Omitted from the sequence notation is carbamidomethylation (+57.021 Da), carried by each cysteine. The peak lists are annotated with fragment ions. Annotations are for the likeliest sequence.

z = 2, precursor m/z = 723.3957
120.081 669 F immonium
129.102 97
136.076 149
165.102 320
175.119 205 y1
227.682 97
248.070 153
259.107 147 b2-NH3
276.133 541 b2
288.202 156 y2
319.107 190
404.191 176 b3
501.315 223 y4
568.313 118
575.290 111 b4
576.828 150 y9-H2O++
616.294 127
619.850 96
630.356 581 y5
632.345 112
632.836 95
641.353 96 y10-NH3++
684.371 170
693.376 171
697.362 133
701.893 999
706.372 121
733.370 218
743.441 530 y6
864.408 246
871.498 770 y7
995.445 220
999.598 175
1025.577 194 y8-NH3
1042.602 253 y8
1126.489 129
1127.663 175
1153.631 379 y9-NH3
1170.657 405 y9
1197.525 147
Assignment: FQQK[Carbamyl]QIENVLR
Confidence: 0.90
PTMs: carbamylation on K4; Precursor error: -1.3 ppm; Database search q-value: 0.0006; Source protein: Eukaryotic translation initiation factor 2 subunit 2 (EIF2S2, P20042); Residues whose order the peaks leave open: F1-Q2, N8-V9

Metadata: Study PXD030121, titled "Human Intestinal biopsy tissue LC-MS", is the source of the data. Species sampled: Homo sapiens. The proteins had been digested by trypsin. Fragment spectra were generated by HCD and measured on Orbitrap Exploris 480.